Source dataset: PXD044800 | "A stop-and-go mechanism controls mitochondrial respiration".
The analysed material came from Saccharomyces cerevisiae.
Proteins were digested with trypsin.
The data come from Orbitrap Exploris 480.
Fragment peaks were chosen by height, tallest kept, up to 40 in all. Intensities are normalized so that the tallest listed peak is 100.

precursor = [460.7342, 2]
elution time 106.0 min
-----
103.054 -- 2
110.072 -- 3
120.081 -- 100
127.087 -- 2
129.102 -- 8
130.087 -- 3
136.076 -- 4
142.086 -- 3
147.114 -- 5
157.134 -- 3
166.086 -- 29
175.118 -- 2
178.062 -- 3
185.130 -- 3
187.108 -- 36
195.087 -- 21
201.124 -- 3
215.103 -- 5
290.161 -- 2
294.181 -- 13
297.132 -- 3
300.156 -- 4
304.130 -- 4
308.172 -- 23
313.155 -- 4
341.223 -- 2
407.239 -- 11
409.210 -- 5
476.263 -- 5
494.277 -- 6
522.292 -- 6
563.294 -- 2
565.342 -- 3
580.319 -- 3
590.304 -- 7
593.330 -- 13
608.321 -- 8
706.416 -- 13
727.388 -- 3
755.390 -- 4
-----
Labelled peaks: 166.086 [y1+] | 313.155 [y2+] | 195.087 [b2+] | 308.172 [b3+] | 407.239 [b4+] | 494.277 [b5+] | 608.321 [b6+] | 755.390 [b7+] | 290.161 [b3-H2O+] | 476.263 [b5-H2O+] | 590.304 [b6-H2O+] | 580.319 [a6+] | 727.388 [a7+] | 187.108 [internal VS] | 110.072 [H immonium] | 120.081 [F immonium]
Candidates:
  GHLVSNFF [firm]
Modifications: none
Calculated mass: 919.4552 Da
Precursor mass error: -1.5 ppm
Bonds covered: 6 of 7
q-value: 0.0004
From protein: Mitochondrial escape protein 2 (YME2, P32843)
Position in protein: 275-282
Protein's organism: Saccharomyces cerevisiae
Neutral mass: 919.454 Da
Cleavage: one end was not made by the enzyme
Stretches of unproven order: G1-H2